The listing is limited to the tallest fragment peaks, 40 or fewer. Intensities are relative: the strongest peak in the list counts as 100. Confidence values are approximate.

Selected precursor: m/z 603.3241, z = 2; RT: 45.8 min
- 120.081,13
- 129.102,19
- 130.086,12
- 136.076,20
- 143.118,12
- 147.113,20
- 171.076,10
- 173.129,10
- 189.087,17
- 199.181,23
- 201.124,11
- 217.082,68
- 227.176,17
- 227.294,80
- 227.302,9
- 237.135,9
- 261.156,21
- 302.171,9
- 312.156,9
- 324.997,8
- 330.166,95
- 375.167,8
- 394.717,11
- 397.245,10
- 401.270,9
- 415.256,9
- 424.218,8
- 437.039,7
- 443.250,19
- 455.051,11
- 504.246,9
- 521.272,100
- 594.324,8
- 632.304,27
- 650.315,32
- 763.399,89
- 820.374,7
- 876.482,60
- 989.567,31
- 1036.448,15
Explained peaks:
* 147.113 = y1 +K
* 261.156 = y2 +N
* 424.218 = y3 +Y
* 521.272 = y4 +P
* 650.315 = y5 +E
* 763.399 = y6 +L
* 876.482 = y7 +L
* 989.567 = y8 +L
* 217.082 = b2 +TD
* 330.166 = b3 +L
* 443.250 = b4 +L
* 129.102 = y1-18
* 130.086 = y1-17
* 504.246 = y4-17
* 632.304 = y5-18
* 312.156 = b3-18
* 189.087 = a2
* 302.171 = a3
* 415.256 = a4
* 594.324 = prec-18(2+)
* 199.181 = internal-LL-28
* 227.176 = internal-LL
* 375.167 = internal-PYN
* 136.076 = Y immonium
Best hit: TDLLLEPYNK (firm)
Modified residues: none
Monoisotopic mass: 1204.6340 Da
Backbone bonds with an ion: 8 of 9
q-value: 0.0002
Protein: Myosin-9 (MYH9, P35579)
Measured neutral mass: 1204.634 Da

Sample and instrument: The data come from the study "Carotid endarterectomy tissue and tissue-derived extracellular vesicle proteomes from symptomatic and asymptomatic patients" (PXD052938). Sample source (organism): Homo sapiens. Enzyme used for proteolysis: trypsin. The measurements used Orbitrap Exploris 480 as the mass spectrometer and HCD for fragmentation.